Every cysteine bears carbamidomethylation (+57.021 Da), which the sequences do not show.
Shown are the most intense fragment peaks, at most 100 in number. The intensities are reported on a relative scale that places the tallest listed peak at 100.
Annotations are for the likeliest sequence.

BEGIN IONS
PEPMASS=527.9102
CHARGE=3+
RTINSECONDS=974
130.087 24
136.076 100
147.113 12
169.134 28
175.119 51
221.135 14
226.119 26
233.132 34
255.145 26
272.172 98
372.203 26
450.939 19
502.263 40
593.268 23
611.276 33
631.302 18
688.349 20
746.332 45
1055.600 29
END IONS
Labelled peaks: [(175.119, "y1 +R"), (272.172, "y2 +P"), (502.263, "y4 +TE"), (631.302, "y5 +E"), (746.332, "y6 +D"), (611.276, "b6"), (255.145, "y2-NH3"), (593.268, "b6-H2O"), (226.119, "internal PQ")]
Candidates, best first:
  LSHGSEPQDETEPR (0.90)
Mods: none
Formula: C64H100N20O27
Precursor mass error: +1.3 ppm
Intensity explained: 54%
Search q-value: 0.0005

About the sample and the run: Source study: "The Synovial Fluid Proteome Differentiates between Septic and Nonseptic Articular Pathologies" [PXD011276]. Sample species: Equus caballus. Recorded for this sample: material: synovial fluid; health: healthy; collection: post mortem, abattoir; extract: ProteoMiner low-abundance protein enrichment, on-bead tryptic digest. The protease here was trypsin. Spectrometer: Q Exactive.